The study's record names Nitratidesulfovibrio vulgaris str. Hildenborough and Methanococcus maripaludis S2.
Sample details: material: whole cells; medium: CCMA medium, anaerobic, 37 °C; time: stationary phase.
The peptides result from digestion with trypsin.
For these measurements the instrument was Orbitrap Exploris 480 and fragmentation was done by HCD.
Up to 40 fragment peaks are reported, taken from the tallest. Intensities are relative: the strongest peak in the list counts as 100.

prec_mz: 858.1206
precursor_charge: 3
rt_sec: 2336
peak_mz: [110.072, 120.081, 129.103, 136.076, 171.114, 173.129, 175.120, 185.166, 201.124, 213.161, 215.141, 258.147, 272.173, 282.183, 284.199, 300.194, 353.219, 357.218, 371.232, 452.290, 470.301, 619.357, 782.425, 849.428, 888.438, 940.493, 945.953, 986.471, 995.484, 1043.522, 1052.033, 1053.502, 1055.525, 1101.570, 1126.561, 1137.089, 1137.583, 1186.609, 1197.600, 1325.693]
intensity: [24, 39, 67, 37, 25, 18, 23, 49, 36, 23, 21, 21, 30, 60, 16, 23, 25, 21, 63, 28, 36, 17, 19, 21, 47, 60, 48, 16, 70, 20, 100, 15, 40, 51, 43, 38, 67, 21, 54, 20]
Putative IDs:
- LSVAVIVDGTYEKAADGTYTFVPR (0.99)
Precursor error: +7.0 ppm
Backbone bonds with an ion: 17 of 23
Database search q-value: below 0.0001
From protein: Flagellar M-ring protein (fliF, Q72FA1)
Protein's organism: Nitratidesulfovibrio vulgaris
Peak annotations: 120.081 Imm-F; 136.076 Imm-Y; 171.114 int(VA); 173.129 a2; 175.120 y1; 185.166 int(VI-28); 201.124 b2; 213.161 int(VI); 258.147 int(EK); 272.173 y2; 282.183 b3-18; 284.199 int(AVI); 300.194 b3; 353.219 b4-18; 357.218 int(SVAV); 371.232 b4; 452.290 b5-18; 470.301 b5; 619.357 y5; 782.425 y6; 888.438 y16^2; 940.493 y8; 945.953 y17^2; 986.471 y18-18^2; 995.484 y18^2; 1043.522 y19-17^2; 1052.033 y19^2; 1055.525 y9; 1101.570 b21^2; 1126.561 y10; 1137.089 y21^2; 1137.583 y21^2 iso1; 1186.609 y22^2; 1197.600 y11; 1325.693 y12